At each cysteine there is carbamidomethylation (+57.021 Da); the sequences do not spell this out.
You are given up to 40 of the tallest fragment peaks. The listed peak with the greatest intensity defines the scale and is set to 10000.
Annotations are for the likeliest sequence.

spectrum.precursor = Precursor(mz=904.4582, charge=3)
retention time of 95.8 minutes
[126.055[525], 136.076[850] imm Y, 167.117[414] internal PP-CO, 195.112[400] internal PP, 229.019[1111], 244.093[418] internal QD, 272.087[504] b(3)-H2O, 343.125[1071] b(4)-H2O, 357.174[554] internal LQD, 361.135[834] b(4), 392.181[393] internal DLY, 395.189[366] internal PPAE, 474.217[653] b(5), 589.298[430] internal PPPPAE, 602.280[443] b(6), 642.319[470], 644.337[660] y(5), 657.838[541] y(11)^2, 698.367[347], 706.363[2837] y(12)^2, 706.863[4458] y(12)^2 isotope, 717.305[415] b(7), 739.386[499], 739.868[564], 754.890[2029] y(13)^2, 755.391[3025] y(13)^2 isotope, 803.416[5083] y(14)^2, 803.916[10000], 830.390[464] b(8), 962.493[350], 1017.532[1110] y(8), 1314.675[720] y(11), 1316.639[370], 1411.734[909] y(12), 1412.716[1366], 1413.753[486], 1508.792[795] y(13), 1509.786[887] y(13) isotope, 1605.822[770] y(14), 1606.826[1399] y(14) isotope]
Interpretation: DSSALQDLYIPPPPAEPYIPRDEK (prob. 90%)
Modified residues: none | Calculated monoisotopic mass: 2710.3490 Da | Mass error: +1.4 ppm | Explained intensity: 68% | Bond coverage: 11 of 23 | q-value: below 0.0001 | Protein: Connector enhancer of kinase suppressor of ras 2 (CNKSR2, Q8WXI2) | Protein's organism: Homo sapiens | Measured neutral mass: 2710.353 Da

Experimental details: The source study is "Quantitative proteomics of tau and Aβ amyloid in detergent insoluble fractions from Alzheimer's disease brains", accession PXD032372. The sample derives from Homo sapiens. Recorded for this sample: material: frontal cortex; clinical group: Alzheimer's disease. For digestion, trypsin was used. Which instrument and fragmentation? Orbitrap Eclipse and HCD.